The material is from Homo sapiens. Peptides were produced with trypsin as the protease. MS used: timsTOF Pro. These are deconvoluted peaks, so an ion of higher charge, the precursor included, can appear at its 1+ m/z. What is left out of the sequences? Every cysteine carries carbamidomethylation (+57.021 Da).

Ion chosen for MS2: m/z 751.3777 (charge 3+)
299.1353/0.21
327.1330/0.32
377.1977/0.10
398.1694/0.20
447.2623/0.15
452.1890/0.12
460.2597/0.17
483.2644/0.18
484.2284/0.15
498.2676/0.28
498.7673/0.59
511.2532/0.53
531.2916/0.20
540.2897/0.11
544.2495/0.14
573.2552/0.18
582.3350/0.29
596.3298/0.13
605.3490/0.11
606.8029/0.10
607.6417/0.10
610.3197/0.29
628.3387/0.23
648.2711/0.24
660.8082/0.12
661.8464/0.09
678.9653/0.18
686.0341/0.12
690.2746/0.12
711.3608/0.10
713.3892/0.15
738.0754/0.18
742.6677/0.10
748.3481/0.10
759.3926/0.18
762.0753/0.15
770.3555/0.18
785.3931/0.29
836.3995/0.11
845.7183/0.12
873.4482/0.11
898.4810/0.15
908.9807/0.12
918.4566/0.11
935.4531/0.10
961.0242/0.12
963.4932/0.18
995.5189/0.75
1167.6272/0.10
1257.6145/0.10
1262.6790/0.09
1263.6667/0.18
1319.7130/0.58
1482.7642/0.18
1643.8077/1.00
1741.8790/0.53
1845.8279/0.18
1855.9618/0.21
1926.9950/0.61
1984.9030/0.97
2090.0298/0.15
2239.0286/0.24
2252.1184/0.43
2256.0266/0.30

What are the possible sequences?
YYALVCYGPGIPISTLHDGR
Estimated probability: 99%

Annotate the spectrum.
484.2284 y4, 785.3931 y7, 898.4810 y8, 995.5189 y9, 498.2676 y9²⁺, 1262.6790 y12, 1319.7130 y13, 1482.7642 y14, 1741.8790 y16, 963.4932 y18²⁺, 327.1330 b2, 398.1694 b3, 511.2532 b4, 610.3197 b5, 770.3555 b6, 1257.6145 b11, 299.1353 a2, 2252.1184 parent, 447.2623 YALV internal